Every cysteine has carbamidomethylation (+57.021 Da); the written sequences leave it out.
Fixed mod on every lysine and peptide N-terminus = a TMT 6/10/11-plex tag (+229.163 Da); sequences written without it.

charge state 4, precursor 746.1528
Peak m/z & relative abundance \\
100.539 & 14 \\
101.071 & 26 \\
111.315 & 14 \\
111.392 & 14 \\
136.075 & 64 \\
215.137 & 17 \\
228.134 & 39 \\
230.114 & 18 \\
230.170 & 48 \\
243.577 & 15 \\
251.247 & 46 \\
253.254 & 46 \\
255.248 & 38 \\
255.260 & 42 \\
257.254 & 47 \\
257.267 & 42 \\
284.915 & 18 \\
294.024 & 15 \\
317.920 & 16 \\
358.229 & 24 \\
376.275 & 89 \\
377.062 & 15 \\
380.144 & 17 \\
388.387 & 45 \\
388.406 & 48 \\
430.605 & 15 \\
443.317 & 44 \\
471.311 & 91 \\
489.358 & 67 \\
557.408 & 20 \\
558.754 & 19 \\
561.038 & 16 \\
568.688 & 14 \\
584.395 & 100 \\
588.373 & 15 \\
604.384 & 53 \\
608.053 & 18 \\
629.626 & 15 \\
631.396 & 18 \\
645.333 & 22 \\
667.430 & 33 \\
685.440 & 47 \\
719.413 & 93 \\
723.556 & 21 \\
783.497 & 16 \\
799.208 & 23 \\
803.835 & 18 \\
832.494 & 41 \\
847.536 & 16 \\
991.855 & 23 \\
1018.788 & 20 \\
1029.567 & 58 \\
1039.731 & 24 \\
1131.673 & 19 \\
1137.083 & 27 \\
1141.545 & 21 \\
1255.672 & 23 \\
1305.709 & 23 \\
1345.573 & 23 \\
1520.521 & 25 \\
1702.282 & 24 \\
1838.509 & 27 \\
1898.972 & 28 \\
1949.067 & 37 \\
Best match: AGILTQTDYLNLVQCETLDDLK
Probability: 0.99
PTMs: only the fixed ones
Chemical formula: C125[13C]8H219N29[15N]2O43S
Precursor error: -0.4 ppm
Cleavages seen: 11 of 21
Protein match: V-type proton ATPase subunit (MGAL_10B042945, A0A8B6G7D2)
Position in protein: 25-46
Organism: Mytilus galloprovincialis
Order not shown by the fragments: A1-G2, Q6-D8, Y9-L10, N11-T17
Identified fragments: 101.071 = imm Q; 136.075 = imm Y; 215.137 = int(LT); 228.134 = int(LN); 230.114 = int(TQ); 230.170 = tag ion; 358.229 = b2; 376.275 = y1; 380.144 = int(TDY); 443.317 = a3; 471.311 = b3; 489.358 = y2; 584.395 = b4; 604.384 = y3; 667.430 = b5-H2O; 685.440 = b5; 719.413 = y4; 832.494 = y5; 1029.567 = b8; 1305.709 = b10

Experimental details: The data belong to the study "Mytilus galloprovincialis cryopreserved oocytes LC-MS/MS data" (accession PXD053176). Source organism: Mytilus galloprovincialis. Sample conditions: material: oocytes; multiplexed conditions: seawater control, DMSO 1.5 M, ethylene glycol 1.5 M, each cryoprotectant with flash freezing or monitored slow freezing; fraction: 5. Proteins were cut into peptides with trypsin. What were the spectra measured on? LTQ Orbitrap Elite.